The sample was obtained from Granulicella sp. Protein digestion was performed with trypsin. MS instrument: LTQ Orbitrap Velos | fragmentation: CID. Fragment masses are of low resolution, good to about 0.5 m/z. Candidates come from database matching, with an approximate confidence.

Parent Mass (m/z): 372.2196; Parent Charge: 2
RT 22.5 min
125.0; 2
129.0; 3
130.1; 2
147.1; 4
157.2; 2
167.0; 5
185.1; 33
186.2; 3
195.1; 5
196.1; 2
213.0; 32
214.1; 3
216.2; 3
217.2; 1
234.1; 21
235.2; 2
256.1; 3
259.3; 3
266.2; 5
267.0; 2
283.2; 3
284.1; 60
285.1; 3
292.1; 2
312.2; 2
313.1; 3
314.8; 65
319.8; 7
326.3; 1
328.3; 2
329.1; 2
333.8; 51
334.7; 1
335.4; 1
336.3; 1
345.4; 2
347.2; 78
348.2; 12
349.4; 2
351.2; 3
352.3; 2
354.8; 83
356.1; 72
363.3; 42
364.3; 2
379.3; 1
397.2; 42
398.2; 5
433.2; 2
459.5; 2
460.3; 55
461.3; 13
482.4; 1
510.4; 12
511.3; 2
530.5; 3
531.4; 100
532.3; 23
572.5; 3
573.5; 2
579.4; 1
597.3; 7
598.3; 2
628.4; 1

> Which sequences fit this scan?
DPAIISK (confidence 99%)

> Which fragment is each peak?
{"y1-H2O": 129.0, "y1": 147.1, "a2": 185.1, "b2-H2O": 195.1, "b2": 213.0, "y2-H2O": 216.2, "y2": 234.1, "a3": 256.1, "b3": 284.1, "y6++": 314.8, "y3": 347.2, "p-H2O++": 363.3, "b4": 397.2, "b4 isotope": 398.2, "y4": 460.3, "y4 isotope": 461.3, "b5": 510.4, "b5 isotope": 511.3, "y5": 531.4, "y5 isotope": 532.3, "b6": 597.3, "b6 isotope": 598.3}

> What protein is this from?
DNA-directed RNA polymerase subunit beta' (rpoC, A0A7W8E2M8, Granulicella aggregans), residues 1137 to 1143 (not unique: other genes encoding it, 1).

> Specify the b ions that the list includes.
b2, b3, b4, b5 and b6.

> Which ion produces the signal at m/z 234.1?
m/z 234.1 is assigned as y2, that is, the last 2 residues (SK), charge 1+.